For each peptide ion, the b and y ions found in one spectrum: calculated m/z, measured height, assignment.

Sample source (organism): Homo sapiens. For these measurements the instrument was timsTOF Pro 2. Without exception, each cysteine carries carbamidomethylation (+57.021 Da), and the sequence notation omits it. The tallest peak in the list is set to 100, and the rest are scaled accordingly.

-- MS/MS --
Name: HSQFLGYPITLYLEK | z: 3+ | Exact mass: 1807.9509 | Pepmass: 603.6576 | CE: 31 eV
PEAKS
488.789=100 y8++
766.435=84 y6
833.394=69 b7
976.571=48 y8
879.519=45 y7
307.158=43 b5++
665.387=40 y5
670.331=31 b6
552.303=30 y4
613.309=30 b5
500.225=29 b4
767.409=27 b13++
1196.656=24 y10
335.669=18 b6++
440.263=18 y7++
276.155=15 y2
353.157=11 b3
570.321=11 y9++
389.239=5 y3

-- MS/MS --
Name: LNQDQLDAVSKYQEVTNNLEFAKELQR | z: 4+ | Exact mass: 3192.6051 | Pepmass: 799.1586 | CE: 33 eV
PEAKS
356.193=100 b3
688.346=86 b12++
228.134=85 b2
752.376=77 b13++
991.503=77 y16++
781.420=68 y13++
681.362=67 y11++
1055.550=62 y17++
866.431=60 b15++
816.897=50 b14++
599.278=49 b5
624.341=44 y10++
744.436=44 y6
909.971=38 y15++
1020.547=38 y8
471.220=36 b4
898.427=32 b8
731.886=26 y12++
997.495=24 b9
827.389=21 b7
891.505=21 y7
845.942=11 y14++

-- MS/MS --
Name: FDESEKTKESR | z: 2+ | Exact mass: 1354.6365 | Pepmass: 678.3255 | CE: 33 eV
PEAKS
391.194=100 y3
479.177=92 b4
620.336=90 y5
519.289=75 y4
837.362=73 b7
262.151=68 y2
263.103=68 b2
877.474=61 y7
736.315=56 b6
964.506=56 y8
608.220=51 b5
1094.500=51 b9
1093.548=43 y9
392.145=35 b3
748.431=12 y6
1208.575=11 y10

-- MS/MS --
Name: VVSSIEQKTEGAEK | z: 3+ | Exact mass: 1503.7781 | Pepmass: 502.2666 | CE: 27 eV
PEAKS
653.828=100 y12++
703.362=23 y13++
762.399=12 y7
610.312=12 y11++
566.796=8 y10++
1019.500=7 y9
510.254=6 y9++
634.304=6 y6
404.214=5 y4
890.458=5 y8
276.155=4 y2
347.193=4 y3
533.257=4 y5
381.703=4 y7++
286.176=4 b3
486.292=2 b5
1219.616=2 y11
1132.584=1 y10